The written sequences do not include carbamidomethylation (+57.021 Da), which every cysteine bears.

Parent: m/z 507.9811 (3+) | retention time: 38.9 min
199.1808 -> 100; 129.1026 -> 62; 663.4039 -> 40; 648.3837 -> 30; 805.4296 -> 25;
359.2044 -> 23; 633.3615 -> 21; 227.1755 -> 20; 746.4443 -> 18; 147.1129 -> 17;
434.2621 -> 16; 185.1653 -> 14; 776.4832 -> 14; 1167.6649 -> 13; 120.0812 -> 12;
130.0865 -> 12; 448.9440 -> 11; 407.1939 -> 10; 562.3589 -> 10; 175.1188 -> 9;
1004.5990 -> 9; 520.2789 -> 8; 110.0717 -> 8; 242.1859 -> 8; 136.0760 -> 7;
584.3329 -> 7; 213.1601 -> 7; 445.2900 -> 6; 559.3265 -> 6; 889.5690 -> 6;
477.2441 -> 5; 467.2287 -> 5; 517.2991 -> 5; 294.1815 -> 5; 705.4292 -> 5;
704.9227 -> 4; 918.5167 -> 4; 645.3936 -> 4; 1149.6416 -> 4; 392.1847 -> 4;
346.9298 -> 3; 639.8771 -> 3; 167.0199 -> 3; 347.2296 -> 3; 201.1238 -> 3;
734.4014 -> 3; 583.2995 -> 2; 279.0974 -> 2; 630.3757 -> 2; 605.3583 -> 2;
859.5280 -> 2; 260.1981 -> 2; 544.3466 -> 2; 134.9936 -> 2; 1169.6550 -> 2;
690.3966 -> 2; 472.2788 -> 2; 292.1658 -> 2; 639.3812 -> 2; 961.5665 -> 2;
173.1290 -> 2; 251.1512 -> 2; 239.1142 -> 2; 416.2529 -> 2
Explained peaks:
  147.11 y1 +K
  260.20 y2 +L
  347.23 y3 +S
  434.26 y4 +S
  562.36 y5 +K
  663.40 y6 +T
  776.48 y7 +L
  889.57 y8 +I
  445.29 y8^2
  1004.60 y9 +D
  1167.66 y10 +Y
  584.33 y10^2
  648.38 y11^2 +K
  704.92 y12^2 +I
  227.18 b2 +II
  633.36 b5 +KYD
  746.44 b6 +I
  859.53 b7 +L
  129.10 y1-H2O
  130.09 y1-NH3
  242.19 y2-H2O
  416.25 y4-H2O
  544.35 y5-H2O
  645.39 y6-H2O
  1149.64 y10-H2O
  639.38 y11-H2O^2
  639.88 y11-NH3^2
  472.28 b8-NH3^2
  199.18 a2
  173.13 int SL-CO
  201.12 int SL
  279.10 int YD
  292.17 int KY
  392.18 int YDI
  407.19 int KYD
  520.28 int IKYD
  136.08 Imm-Y
  705.43 y12^2 iso1
Sequences that fit: {"IIKYDILTKSSLK": "99%"}
Modified residues: none
From protein: Beta,beta-carotene 15,15'-dioxygenase (BCO1, Q9HAY6)
Residues: 435-447
Taxon: Homo sapiens
Measured neutral mass: 1520.921 Da

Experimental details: Origin (species): Homo sapiens. Digestion enzyme: trypsin. Fragmentation by HCD.